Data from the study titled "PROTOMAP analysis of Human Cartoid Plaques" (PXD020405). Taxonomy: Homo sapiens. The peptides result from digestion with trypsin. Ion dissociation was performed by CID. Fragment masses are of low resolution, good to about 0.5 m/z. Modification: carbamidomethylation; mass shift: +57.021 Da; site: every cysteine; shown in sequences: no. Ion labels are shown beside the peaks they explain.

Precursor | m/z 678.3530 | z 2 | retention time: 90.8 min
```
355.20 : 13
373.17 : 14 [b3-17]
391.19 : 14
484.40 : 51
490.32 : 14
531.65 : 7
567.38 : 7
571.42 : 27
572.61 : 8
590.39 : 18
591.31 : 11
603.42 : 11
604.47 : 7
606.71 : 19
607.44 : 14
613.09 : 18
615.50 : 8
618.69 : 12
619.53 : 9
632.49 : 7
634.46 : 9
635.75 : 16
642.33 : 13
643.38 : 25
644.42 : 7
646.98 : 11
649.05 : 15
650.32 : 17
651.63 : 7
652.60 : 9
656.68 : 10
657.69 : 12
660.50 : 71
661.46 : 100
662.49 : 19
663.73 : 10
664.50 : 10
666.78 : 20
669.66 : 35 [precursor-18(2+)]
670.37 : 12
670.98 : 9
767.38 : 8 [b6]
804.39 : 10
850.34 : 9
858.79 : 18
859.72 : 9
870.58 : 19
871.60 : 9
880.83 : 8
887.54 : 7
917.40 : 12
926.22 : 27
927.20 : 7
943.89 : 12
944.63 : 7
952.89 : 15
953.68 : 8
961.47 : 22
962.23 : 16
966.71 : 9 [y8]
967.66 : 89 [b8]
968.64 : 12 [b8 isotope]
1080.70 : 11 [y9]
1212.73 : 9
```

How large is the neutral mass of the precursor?
1354.691 Da = 2 × (m/z − 1.00728).

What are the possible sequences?
M(+15.99)QNTLYLSLTR (confidence 99%)